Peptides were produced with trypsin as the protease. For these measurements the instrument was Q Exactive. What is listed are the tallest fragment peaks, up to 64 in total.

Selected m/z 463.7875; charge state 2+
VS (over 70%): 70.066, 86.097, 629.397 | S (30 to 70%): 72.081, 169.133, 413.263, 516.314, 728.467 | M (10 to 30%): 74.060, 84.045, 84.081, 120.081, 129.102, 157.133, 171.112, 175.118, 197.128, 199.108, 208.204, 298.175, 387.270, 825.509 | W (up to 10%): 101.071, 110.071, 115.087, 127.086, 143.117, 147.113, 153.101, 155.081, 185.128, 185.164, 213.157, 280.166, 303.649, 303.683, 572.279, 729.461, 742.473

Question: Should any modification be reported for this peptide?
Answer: No.

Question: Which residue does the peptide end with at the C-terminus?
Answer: Arginine, written R.

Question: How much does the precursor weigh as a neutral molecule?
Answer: 925.560 Da = 2 × (m/z − 1.00728).

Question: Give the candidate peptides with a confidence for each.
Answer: TPVIEIVR [high, 99%]

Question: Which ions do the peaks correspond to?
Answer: immonium P = 70.066, immonium V = 72.081, a_1 = 74.060, immonium E-H2O = 84.045, immonium L/I = 86.097, internal-PV-CO = 169.133, a_2 = 171.112, y_1 = 175.118, internal-VI-CO = 185.164, internal-PV = 197.128, b_2 = 199.108, internal-VI = 213.157, b_3-H2O = 280.166, b_3 = 298.175, y_3 = 387.270, y_7(2+) = 413.263, y_4 = 516.314, y_5 = 629.397, y_6 = 728.467, y_7 = 825.509

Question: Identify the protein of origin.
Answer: MFS transporter (WJ33_19380, A0A103RQH5, Burkholderia ubonensis), residues 231 to 238.